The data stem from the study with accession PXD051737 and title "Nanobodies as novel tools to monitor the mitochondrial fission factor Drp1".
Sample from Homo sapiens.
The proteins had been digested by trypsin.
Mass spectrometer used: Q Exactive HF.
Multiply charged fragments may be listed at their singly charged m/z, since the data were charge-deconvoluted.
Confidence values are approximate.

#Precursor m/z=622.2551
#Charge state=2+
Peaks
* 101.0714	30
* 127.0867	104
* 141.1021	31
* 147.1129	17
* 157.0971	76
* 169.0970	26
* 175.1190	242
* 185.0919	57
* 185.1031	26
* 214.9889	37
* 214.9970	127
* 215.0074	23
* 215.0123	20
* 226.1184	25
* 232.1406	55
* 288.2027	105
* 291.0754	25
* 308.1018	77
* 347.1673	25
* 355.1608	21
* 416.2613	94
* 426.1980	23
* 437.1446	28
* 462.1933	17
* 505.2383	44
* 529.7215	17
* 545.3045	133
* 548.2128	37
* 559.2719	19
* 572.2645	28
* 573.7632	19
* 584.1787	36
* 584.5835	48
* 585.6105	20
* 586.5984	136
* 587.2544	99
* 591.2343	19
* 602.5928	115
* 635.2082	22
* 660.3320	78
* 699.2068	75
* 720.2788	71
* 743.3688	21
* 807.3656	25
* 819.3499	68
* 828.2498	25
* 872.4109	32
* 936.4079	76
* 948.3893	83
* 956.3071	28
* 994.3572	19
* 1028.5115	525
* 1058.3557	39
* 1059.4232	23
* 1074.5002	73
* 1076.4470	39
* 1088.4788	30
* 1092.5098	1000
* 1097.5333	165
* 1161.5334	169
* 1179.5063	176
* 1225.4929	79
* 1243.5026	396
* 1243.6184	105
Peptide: C[+47.9847]REM[+15.9949]DEQIR (90%)
Formula: C45H78N16O21S2
Monoisotopic mass: 1242.4969 Da
Share of listed intensity explained: 58%
Bond coverage: 8 of 8
Fragment matches: 101.07 (imm(Q)); 175.12 (y1); 288.20 (y2); 291.08 (b2-17); 308.10 (b2); 416.26 (y3); 437.14 (b3); 545.30 (y4); 548.21 (REM[+15.9949]D internal); 584.18 (b4); 635.21 (b5-64); 660.33 (y5); 699.21 (b5); 743.37 (y6-64); 807.37 (y6); 828.25 (b6); 872.41 (y7-64); 936.41 (y7); 956.31 (b7); 1028.51 (y8-64); 1074.50 (y8-18); 1092.51 (y8); 1243.50 (precursor)